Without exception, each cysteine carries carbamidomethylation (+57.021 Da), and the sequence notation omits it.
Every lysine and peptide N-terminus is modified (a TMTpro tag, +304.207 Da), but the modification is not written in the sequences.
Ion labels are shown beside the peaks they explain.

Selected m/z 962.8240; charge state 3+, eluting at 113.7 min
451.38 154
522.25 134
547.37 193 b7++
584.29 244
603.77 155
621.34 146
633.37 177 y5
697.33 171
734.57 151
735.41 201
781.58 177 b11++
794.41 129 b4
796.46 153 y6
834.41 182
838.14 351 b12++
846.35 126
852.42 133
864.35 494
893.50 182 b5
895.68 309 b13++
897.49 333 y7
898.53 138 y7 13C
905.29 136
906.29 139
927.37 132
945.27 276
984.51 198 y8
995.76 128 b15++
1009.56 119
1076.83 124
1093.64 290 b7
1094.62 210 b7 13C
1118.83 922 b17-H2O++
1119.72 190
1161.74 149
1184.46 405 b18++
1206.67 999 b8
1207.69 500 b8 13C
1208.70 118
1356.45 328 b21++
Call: FEVNVAELPEEIDISTYIEQ(+0.98)SR (55%); else FEVNVAELPEEIDISTYIEQSR(+0.98) (30%); else other (15%)
These differ only in where the modification sits.
From protein: ATP-dependent RNA helicase DDX39A (DDX39A, O00148) | Position in protein: 406-427 | Organism: Homo sapiens

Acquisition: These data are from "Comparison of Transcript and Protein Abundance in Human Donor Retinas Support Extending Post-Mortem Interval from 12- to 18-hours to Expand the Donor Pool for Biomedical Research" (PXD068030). The biological source of the sample is Homo sapiens. Experimental condition: material: retina (macular punch inferior to fovea); mixed in multiplex: post-mortem interval 12 h and 18 h, 7 donors; fraction: high pH fraction 22% acetonitrile. Cleavage enzyme: trypsin. Acquired on Orbitrap Eclipse with CID. Expect fragment mass errors of up to 0.5 m/z.